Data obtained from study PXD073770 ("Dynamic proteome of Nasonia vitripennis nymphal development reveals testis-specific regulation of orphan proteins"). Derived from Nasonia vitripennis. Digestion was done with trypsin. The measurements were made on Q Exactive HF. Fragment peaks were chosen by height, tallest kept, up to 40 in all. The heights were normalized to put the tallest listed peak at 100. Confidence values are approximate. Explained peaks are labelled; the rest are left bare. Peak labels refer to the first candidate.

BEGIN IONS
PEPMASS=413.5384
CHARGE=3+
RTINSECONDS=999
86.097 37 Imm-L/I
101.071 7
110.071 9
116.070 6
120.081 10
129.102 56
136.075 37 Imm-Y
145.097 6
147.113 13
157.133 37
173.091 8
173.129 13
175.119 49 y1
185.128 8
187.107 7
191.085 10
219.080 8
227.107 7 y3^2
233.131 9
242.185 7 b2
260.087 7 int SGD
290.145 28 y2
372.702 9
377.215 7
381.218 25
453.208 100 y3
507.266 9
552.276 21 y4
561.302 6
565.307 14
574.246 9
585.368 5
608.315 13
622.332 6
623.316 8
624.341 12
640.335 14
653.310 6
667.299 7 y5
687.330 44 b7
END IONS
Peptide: LKGESGDVYDR (98%)
Molecular formula: C52H83N15O20 | Bonds covered: 6 of 10 | Measured neutral mass: 1237.593 Da | Stretches of unproven order: L1-K2, G3-G6